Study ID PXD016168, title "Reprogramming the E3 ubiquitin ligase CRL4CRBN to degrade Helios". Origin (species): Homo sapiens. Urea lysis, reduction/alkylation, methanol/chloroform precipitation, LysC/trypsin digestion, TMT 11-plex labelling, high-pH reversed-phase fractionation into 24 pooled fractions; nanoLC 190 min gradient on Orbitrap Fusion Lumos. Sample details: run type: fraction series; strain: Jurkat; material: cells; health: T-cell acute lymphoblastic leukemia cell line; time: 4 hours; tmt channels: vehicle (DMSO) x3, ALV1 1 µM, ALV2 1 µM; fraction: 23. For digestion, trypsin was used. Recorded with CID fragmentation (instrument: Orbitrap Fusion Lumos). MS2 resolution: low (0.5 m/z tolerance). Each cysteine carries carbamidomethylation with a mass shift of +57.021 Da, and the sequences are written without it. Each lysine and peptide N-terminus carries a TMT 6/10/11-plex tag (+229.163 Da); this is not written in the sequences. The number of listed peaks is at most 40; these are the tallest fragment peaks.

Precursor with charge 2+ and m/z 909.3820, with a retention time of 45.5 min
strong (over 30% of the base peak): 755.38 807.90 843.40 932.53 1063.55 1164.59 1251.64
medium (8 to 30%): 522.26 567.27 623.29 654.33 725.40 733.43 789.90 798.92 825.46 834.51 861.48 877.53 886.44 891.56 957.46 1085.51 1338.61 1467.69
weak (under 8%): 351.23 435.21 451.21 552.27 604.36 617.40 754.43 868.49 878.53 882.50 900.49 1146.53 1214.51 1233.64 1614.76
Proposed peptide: QDMEQAMTSSEM[Oxidation]AN [probable]
Formula: C67[13C]4H117N18[15N]O30S3; Matched intensity: 75%; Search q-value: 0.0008; Source protein: ADP-ribosylation factor-like protein 1 (ARL1, P40616); Residues: 128-141; Observed mass: 1816.749 Da; Residues the ladder does not order: Q1-M3, A13-N14
Identified fragments:
- y3+, 351.23
- y5+, 567.27
- y6+, 654.33
- y7+, 755.38
- y8+, 886.44
- y9+, 957.46
- y10+, 1085.51
- y11+, 1214.51
- b3+, 604.36
- b4+, 733.43
- b5+, 861.48
- b6+, 932.53
- b7+, 1063.55
- b8+, 1164.59
- b9+, 1251.64
- b10+, 1338.61
- b11+, 1467.69
- b12+, 1614.76
- y8-H2O+, 868.49
- b5-H2O+, 843.40
- b8-H2O+, 1146.53
- b9-H2O+, 1233.64
- parent-H2O++, 900.49